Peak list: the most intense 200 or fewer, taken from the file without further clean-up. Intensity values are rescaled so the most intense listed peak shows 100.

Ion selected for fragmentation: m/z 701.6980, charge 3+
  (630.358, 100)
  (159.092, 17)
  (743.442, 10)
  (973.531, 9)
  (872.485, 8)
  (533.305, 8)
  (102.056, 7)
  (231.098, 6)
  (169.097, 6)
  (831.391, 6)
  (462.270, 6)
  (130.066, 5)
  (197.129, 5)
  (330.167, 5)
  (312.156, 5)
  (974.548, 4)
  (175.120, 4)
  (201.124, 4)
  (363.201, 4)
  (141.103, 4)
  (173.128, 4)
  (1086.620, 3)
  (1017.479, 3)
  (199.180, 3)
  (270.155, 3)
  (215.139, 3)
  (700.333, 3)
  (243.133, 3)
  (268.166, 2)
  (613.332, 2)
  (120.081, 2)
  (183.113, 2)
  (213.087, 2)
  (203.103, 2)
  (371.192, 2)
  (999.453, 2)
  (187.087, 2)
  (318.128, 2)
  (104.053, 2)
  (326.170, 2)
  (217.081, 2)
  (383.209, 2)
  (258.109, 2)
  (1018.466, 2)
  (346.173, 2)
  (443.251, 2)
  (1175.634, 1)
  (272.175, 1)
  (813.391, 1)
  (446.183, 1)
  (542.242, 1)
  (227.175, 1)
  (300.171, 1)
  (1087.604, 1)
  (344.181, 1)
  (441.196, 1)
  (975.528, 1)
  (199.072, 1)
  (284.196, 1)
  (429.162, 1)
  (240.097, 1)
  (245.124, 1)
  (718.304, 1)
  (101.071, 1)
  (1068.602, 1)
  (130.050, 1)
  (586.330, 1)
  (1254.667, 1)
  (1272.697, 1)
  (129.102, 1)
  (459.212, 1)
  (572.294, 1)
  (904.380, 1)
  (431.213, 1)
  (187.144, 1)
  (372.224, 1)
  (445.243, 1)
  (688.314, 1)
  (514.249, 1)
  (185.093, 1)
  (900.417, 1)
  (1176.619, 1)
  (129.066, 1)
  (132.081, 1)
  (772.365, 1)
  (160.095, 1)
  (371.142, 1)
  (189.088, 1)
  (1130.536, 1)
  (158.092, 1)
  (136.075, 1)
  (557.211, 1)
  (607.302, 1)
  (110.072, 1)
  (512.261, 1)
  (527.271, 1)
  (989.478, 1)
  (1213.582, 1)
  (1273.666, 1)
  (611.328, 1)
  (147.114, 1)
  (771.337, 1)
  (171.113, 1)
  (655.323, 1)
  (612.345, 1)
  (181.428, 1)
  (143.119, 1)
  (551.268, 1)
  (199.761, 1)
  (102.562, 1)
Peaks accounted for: 175.120 y1+ +R, 363.201 y3+ +TS, 462.270 y4+ +V, 533.305 y5+ +A, 630.358 y6+ +P, 743.442 y7+ +L, 372.224 y7++, 872.485 y8+ +E, 973.531 y9+ +T, 1086.620 y10+ +L, 1272.697 y11+ +W, 201.124 b2+ +LS, 330.167 b3+ +E, 443.251 b4+ +L, 572.294 b5+ +E, 831.391 b7+ +QM, 1017.479 b8+ +W, 158.092 y1-NH3+, 245.124 y2-NH3+, 346.173 y3-NH3+, 445.243 y4-NH3+, 612.345 y6-H2O+, 613.332 y6-NH3+, 1068.602 y10-H2O+, 183.113 b2-H2O+, 312.156 b3-H2O+, 813.391 b7-H2O+, 999.453 b8-H2O+, 173.128 a2+, 989.478 a8+, 141.103 internal-PA-CO, 143.119 internal-AV-CO, 169.097 internal-PA, 171.113 internal-AV, 187.144 internal-LT-CO, 189.088 internal-TS, 197.129 internal-LT-H2O, 199.072 internal-SE-H2O, 203.103 internal-TE-CO, 213.087 internal-TE-H2O, 215.139 internal-LT, 217.081 internal-SE, 231.098 internal-TE, 240.097 internal-EQ-H2O, 243.133 internal-EL, 258.109 internal-EQ, 268.166 internal-PAV, 272.175 internal-WL-CO, 300.171 internal-WL, 318.128 internal-MW, 326.170 internal-LTE-H2O, 344.181 internal-LTE, 371.192 internal-LEQ, 431.213 internal-MWL, 446.183 internal-QMW, 459.212 internal-SELE, 101.071 Imm-Q, 102.056 Imm-E, 104.053 Imm-M, 159.092 Imm-W, 160.095 Imm-W isotope
What it could be:
- LSELEQMWLTELPAVTSR	firm
Modified residues: none; Error: +0.2 ppm; Share of listed intensity explained: 83%; Cleavages seen: 14 of 17; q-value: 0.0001; Precursor neutral mass: 2102.072 Da; Stretches of unproven order: L1-S2, Q6-M7, T16-S17

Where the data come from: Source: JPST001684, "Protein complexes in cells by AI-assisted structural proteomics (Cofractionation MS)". Biological source: Bacillus subtilis subsp. subtilis str. 168. Conditions of this sample: strain: 168. Protein cleavage by trypsin. What were the spectra measured on? Q Exactive.